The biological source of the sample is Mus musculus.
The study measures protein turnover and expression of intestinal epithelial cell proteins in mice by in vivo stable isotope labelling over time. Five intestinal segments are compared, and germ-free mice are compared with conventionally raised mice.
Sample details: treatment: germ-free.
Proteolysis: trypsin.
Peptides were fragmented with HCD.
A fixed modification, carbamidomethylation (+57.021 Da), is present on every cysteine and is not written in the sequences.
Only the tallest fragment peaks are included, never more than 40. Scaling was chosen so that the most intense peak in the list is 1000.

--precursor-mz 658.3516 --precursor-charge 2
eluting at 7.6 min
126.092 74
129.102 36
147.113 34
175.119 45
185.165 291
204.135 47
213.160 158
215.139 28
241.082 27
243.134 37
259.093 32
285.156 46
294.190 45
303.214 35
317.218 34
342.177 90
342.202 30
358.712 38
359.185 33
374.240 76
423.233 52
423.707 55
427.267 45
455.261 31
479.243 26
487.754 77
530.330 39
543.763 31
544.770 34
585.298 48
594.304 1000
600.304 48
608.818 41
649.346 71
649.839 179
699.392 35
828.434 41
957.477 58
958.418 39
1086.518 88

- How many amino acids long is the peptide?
  A total of 10 residues.

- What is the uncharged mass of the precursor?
  It is 1314.689 Da, since (m/z − 1.00728) × 2 gives that value.

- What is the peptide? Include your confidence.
  VLEEEEQRRK (prob. 99%)

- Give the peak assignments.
  129.102 y1-H2O, 147.113 y1, 185.165 a2, 213.160 b2, 215.139 int LE-CO, 241.082 int EE-H2O, 243.134 int LE, 259.093 int EE, 303.214 y2, 342.202 b3, 358.712 y5 2+, 423.233 y6 2+, 479.243 y7-NH3 2+, 487.754 y7 2+, 543.763 y8-NH3 2+, 585.298 b9 2+, 600.304 y9-NH3 2+, 608.818 y9 2+, 649.346 precursor-H2O 2+, 649.839 precursor-NH3 2+, 699.392 y5-NH3, 828.434 y6-NH3, 957.477 y7-NH3, 1086.518 y8-NH3